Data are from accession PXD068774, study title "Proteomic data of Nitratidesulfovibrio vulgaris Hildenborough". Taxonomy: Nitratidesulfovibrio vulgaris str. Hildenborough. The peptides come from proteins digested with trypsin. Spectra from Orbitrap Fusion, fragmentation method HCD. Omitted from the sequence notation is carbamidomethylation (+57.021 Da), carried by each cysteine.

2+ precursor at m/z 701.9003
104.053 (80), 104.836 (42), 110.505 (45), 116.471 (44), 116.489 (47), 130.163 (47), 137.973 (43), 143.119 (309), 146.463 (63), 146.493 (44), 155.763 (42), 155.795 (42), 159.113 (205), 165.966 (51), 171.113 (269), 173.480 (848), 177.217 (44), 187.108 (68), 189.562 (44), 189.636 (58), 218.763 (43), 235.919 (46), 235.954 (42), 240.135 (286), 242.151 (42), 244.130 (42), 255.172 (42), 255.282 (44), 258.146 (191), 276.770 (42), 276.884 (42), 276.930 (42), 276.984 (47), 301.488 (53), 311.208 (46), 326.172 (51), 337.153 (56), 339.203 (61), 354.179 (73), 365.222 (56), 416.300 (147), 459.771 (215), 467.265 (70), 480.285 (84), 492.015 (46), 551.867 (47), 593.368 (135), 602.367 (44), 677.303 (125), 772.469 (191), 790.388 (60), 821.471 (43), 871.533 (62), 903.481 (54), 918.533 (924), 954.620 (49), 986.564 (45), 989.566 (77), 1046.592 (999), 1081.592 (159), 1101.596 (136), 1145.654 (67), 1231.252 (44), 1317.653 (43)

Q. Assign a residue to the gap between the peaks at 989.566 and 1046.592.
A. The residue matching the gap of 57.026 is glycine (G), residue mass 57.021.

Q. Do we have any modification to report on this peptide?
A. No, none to report.

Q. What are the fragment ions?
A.
480.285,y4
593.368,y5 +L
821.471,y7 +VE
918.533,y8 +P
459.771,y8^2+
989.566,y9 +A
1046.592,y10 +G
1145.654,y11 +V
171.113,b2 +GL
258.146,b3 +S
240.135,b3-18
339.203,b4-18
467.265,b6-18
143.119,a2
159.113,internal SV-28
187.108,internal SV
244.130,internal SVG
326.172,internal PVE

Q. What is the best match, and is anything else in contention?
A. GLSVGAPVELYGIK, probability 0.99

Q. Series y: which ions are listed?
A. y4, y5, y7, y8, y9, y10 and y11.